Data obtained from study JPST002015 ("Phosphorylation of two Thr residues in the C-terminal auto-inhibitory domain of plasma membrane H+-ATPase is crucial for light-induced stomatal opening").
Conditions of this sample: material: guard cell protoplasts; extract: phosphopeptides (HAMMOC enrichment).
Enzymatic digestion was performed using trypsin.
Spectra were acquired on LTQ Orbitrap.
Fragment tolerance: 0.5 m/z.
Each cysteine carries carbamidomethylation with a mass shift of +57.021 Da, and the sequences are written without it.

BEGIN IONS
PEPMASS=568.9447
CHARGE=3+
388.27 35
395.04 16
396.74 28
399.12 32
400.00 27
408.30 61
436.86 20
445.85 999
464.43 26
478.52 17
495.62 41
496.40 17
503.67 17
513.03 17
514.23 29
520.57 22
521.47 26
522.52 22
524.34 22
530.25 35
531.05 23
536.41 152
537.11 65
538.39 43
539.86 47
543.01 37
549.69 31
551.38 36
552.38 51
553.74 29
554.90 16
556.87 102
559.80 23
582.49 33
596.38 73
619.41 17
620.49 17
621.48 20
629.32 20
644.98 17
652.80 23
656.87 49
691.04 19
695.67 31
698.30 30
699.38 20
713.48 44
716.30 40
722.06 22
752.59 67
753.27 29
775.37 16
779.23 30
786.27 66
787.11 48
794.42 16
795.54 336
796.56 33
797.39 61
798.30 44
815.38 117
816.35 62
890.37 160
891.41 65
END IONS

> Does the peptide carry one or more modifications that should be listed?
Yep: phosphorylation on S11.

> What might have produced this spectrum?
{"VTSIIDSVPES[Phospho]PQRP": "99%"}

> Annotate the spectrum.
- y7(2+), 445.85
- b14(2+), 795.54
- y7, 890.37
- prec-H3PO4(3+), 536.41
- b8, 815.38
- b8 13C, 816.35
- b7, 716.30
- b5, 514.23

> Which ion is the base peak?
The annotation at m/z 445.85 is y7(2+), which stands for the last 7 residues (PESPQRP), charge 2+.

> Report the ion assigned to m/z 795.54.
The ion b14(2+) accounts for m/z 795.54: the first 14 residues (VTSIIDSVPESPQR), charge 2+.

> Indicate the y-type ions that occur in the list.
y7.

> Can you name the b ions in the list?
b5, b7, b8 and b14.